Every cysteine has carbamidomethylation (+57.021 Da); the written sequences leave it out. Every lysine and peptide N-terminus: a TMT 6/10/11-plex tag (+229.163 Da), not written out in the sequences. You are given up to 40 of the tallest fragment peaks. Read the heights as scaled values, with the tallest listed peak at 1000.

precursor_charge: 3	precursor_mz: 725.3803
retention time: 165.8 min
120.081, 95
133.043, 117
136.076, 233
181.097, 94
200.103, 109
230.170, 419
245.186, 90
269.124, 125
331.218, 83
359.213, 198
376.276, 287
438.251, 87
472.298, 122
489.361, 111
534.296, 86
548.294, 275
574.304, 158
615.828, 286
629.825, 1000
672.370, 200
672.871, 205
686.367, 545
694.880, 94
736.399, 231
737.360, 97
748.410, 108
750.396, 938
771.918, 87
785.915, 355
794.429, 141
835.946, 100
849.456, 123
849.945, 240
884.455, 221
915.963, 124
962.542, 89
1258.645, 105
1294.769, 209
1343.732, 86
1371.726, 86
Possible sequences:
1. FGGLRDGYYIQAQCAII, probability 0.99
Calculated mass: 2173.1193 Da | Intensity explained: 57% | Bonds covered: 8 of 16 | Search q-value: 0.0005 | Species: Homo sapiens | Observed mass: 2173.119 Da | Residues the ladder does not order: F1-D6, G7-Y8, C14-A15
Ion assignments: 629.825 (b9++) | 750.396 (b11++) | 686.367 (b10++) | 230.170 (tag ion) | 785.915 (b12++) | 548.294 (b8++) | 849.945 (b13++) | 136.076 (immonium Y) | 133.043 (immonium C(cam)) | 200.103 (internal-QA) | 1258.645 (b9) | 120.081 (immonium F) | 245.186 (y2) | 438.251 (b6++) | 1371.726 (b10) | 1343.732 (a10)

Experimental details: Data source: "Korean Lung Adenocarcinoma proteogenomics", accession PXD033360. The analysed material came from Homo sapiens. Recorded for this sample: material: lung tissue; clinical group: never-smoker lung adenocarcinoma without EGFR or ALK alteration; extract: tryptic peptides, high-pH reversed-phase fraction, global proteome; fraction: 10. For digestion, trypsin was used. Acquisition details: instrument Q Exactive, fragmentation HCD.